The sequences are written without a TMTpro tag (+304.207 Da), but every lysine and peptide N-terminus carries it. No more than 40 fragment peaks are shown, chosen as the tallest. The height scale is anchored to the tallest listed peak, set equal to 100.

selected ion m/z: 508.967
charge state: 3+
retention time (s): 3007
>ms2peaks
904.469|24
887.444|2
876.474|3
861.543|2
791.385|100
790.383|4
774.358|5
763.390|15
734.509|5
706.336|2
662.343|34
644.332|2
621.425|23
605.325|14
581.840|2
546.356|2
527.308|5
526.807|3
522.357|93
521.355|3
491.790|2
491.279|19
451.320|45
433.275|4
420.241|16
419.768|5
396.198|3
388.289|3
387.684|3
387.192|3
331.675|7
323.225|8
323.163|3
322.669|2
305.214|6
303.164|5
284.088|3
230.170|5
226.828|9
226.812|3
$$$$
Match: DANGELVAK
Probability: 99%
Modified residues: only the fixed ones
Share of listed intensity explained: 82%
Bond coverage: 8 of 8
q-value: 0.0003
Measured neutral mass: 1523.879 Da
Order not fixed by the main ion series: none
Fragment assignments:
- 791.385: b5
- 522.357: y2
- 451.320: y1
- 662.343: b4
- 904.469: b6
- 621.425: y3
- 491.279: b2
- 420.241: b1
- 763.390: a5
- 605.325: b3
- 305.214: intact tag
- 774.358: b5-NH3
- 734.509: y4
- 876.474: a6
- 887.444: b6-NH3
- 644.332: b4-H2O

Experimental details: The sample was digested using trypsin. The instrument used was Orbitrap Fusion Lumos.